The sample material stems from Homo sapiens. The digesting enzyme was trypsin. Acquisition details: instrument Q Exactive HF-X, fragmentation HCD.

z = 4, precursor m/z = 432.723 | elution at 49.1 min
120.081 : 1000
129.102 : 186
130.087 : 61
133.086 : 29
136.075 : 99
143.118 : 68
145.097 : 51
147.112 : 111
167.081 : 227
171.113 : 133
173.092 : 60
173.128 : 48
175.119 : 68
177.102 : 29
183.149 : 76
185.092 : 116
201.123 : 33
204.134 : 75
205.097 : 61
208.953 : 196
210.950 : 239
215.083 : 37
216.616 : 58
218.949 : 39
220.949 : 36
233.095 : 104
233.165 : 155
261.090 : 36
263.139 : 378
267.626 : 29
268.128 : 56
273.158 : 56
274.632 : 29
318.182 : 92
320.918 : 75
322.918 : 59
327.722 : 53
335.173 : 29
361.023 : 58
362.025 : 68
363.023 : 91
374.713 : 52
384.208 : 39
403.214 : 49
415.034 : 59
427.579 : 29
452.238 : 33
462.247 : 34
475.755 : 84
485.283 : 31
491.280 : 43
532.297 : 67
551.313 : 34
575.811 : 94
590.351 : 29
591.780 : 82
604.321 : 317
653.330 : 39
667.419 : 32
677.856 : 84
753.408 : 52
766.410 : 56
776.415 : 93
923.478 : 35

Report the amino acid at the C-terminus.
Lysine, i.e. K.

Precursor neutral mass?
Neutral mass: 1726.863 Da; formula: (m/z − 1.00728) × 4.

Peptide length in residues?
Length: 16 residues.

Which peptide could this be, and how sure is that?
EMLFGSLARPGHPMGK
Chance of being right: 0.99
Lower-ranked matches: none found

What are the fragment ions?
- 120.081: immonium F
- 129.102: y1-H2O
- 130.087: y1-NH3
- 147.112: y1
- 204.134: y2
- 216.616: y4 2+
- 233.095: a2
- 261.090: b2
- 318.182: internal LFG
- 335.173: y3
- 384.208: y11 3+
- 403.214: y12 3+
- 452.238: y13 3+
- 475.755: y9 2+
- 532.297: y10 2+
- 575.811: y11 2+
- 604.321: y12 2+
- 677.856: y13 2+

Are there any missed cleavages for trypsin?
Missed cleavages: none.